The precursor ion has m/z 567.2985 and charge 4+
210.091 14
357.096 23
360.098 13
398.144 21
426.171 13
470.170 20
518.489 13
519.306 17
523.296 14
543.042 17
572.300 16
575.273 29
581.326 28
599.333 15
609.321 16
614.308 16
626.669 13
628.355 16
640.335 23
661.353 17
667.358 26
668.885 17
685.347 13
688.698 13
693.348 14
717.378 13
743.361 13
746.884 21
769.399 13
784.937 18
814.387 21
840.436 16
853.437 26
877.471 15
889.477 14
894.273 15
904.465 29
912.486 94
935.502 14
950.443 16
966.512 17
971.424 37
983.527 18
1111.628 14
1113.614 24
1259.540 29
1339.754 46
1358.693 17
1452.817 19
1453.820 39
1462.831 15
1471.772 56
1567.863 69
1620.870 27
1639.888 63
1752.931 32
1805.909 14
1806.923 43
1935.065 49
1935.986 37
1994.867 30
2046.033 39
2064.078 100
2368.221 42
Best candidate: ALEEANADLEVKIRDW[Oxidation]HLK (35%)
Precursor neutral mass: 2265.165 Da
Marked peaks:
210.091 14 unassigned
357.096 23 unassigned
360.098 13 unassigned
398.144 21 unassigned
426.171 13 unassigned
470.170 20 unassigned
518.489 13 unassigned
519.306 17 unassigned
523.296 14 y12+++
543.042 17 unassigned
572.300 16 unassigned
575.273 29 unassigned
581.326 28 unassigned
599.333 15 y4
609.321 16 unassigned
614.308 16 unassigned
626.669 13 unassigned
628.355 16 unassigned
640.335 23 unassigned
661.353 17 unassigned
667.358 26 unassigned
668.885 17 unassigned
685.347 13 unassigned
688.698 13 unassigned
693.348 14 unassigned
717.378 13 unassigned
743.361 13 unassigned
746.884 21 unassigned
769.399 13 unassigned
784.937 18 unassigned
814.387 21 unassigned
840.436 16 unassigned
853.437 26 y6-NH3
877.471 15 unassigned
889.477 14 unassigned
894.273 15 unassigned
904.465 29 unassigned
912.486 94 y15++
935.502 14 unassigned
950.443 16 unassigned
966.512 17 y7-NH3
971.424 37 unassigned
983.527 18 y7
1111.628 14 y8
1113.614 24 unassigned
1259.540 29 unassigned
1339.754 46 y10
1358.693 17 unassigned
1452.817 19 y11
1453.820 39 unassigned
1462.831 15 unassigned
1471.772 56 unassigned
1567.863 69 y12
1620.870 27 y13-H2O
1639.888 63 unassigned
1752.931 32 y14
1805.909 14 unassigned
1806.923 43 y15-NH3
1935.065 49 unassigned
1935.986 37 y16-NH3
1994.867 30 unassigned
2046.033 39 unassigned
2064.078 100 y17-H2O
2368.221 42 unassigned

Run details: The sample was taken from Homo sapiens. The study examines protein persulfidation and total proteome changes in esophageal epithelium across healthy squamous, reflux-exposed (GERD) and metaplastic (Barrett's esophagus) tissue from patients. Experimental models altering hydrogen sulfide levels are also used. Sample conditions: material: esophageal biopsy. Cleavage enzyme: trypsin. MS instrument: timsTOF Pro 2.